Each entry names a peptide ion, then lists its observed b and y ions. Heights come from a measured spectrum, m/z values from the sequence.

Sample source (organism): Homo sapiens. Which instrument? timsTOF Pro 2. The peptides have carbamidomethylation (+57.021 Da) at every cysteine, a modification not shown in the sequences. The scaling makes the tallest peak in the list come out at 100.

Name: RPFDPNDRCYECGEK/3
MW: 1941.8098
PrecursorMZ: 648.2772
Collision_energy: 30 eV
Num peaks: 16
401.230 18 b3
493.208 55 y4
516.257 92 b4
551.226 25 y8(2+)
579.759 41 b9(2+)
608.740 21 y9(2+)
622.250 18 y5
661.291 16 b10(2+)
714.288 100 y11(2+)
725.812 67 b11(2+)
727.352 22 b6
785.313 8 y6
834.338 29 b13(2+)
842.379 16 b7
893.862 8 y14(2+)
898.859 18 b14(2+)

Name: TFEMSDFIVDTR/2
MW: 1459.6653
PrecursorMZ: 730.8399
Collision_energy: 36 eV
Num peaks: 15
249.123 40 b2
276.167 68 y2
378.166 100 b3
391.194 22 y3
490.262 68 y4
509.206 14 b4
603.346 31 y5
711.265 20 b6
750.414 46 y6
858.334 28 b7
865.441 16 y7
952.473 49 y8
1083.514 49 y9
1212.557 82 y10
1359.625 13 y11

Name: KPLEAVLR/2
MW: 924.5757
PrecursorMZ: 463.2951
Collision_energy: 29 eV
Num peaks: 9
226.155 22 b2
288.203 48 y2
387.271 27 y3
458.309 29 y4
539.319 6 b5
587.351 68 y5
638.387 13 b6
700.435 42 y6
797.488 100 y7

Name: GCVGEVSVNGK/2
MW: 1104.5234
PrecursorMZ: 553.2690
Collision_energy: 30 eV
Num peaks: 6
318.177 29 y3
417.246 63 y4
504.278 97 y5
603.346 91 y6
789.410 34 y8
888.479 100 y9

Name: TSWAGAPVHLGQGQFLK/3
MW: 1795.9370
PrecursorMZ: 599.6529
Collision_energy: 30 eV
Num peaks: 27
260.197 31 y2
268.166 5 y4(2+)
375.166 47 b3
389.216 47 y7(2+)
407.265 41 y3
446.203 13 b4
514.288 59 y9(2+)
535.324 26 y4
563.822 35 y10(2+)
592.345 38 y5
603.307 6 b12(2+)
612.348 47 y11(2+)
647.867 55 y12(2+)
676.378 25 y13(2+)
711.896 100 y14(2+)
720.404 12 y6
769.381 24 b15(2+)
777.425 60 y7
804.936 37 y15(2+)
848.452 26 y16(2+)
890.509 33 y8
1020.526 15 b10
1027.568 6 y9
1126.637 13 y10
1223.690 27 y11
1294.727 6 y12
1390.686 18 b14

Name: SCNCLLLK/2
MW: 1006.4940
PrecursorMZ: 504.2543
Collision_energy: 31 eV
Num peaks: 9
248.070 56 b2
260.197 47 y2
362.113 59 b3
373.281 66 y3
486.365 12 y4
522.144 84 b4
646.396 100 y5
760.439 74 y6
920.469 45 y7